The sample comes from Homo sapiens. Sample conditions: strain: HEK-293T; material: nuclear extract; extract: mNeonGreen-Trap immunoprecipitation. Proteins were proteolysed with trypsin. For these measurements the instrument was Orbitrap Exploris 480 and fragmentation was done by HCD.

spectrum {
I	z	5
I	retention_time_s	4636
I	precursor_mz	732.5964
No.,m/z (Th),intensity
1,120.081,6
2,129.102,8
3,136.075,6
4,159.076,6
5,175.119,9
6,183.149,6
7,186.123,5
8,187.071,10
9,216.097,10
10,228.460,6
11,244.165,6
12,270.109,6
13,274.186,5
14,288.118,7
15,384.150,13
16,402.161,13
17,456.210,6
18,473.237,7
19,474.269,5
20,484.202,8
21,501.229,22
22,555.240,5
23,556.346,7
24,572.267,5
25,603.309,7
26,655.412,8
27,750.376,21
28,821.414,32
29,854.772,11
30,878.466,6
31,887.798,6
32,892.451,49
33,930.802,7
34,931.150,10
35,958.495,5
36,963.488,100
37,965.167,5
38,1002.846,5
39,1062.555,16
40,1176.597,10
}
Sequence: VRPLLPSELERQEDQGCVRIENVETLVLQAPK (confidence 60%)
Neutral mass: 3657.946 Da
Fragment assignments: 120.081 b2-NH3^2, 129.102 y1-H2O, 244.165 y2, 556.346 y5, 655.412 y6, 854.772 b22^3, 887.798 b23^3, 930.802 b24^3, 1176.597 y21-NH3^2
Another precursor seems to contribute: DATNVAAAFEEAVR (2+, m/z 732.36): 175.119 y1, 187.071 b2, 274.186 y2, 288.118 b3, 402.161 b4, 474.269 y4, 501.229 b5, 572.267 b6, 603.309 y5, 750.376 y6, 821.414 y7, 892.451 y8, 963.488 y9, 1062.555 y10